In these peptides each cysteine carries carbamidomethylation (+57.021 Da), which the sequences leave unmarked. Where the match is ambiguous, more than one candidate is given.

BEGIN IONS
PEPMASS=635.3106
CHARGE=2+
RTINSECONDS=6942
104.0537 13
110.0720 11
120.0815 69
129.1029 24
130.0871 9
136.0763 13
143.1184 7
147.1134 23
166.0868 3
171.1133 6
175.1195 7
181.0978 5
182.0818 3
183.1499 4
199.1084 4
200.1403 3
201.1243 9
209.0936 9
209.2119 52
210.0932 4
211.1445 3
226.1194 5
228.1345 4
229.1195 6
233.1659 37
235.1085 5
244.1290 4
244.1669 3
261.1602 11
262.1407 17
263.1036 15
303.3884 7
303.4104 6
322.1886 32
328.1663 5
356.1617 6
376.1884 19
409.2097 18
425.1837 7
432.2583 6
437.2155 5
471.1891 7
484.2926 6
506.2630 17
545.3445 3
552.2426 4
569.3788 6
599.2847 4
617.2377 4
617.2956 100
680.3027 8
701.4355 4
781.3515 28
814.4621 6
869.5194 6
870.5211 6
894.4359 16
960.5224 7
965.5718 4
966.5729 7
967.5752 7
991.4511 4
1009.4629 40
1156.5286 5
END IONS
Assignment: LFDLTQDDFR (99%)
Mods: none
Elemental formula: C57H84N14O19
Monoisotopic mass: 1268.6037 Da
Bond coverage: 9 of 9
Organism: Drosophila melanogaster
Precursor neutral mass: 1268.607 Da
Specificity: one end was not made by the enzyme
Fragment annotation:
- 120.0815: imm. F
- 175.1195: y1
- 233.1659: a2
- 261.1602: b2
- 322.1886: y2
- 376.1884: b3
- 437.2155: y3
- 552.2426: y4
- 680.3027: y5
- 781.3515: y6
- 894.4359: y7
- 991.4511: y8-18
- 1009.4629: y8
- 1156.5286: y9

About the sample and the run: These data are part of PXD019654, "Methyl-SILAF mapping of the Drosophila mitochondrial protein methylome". Sample source (organism): Drosophila melanogaster. The protease here was trypsin. MS/MS fragmentation: HCD.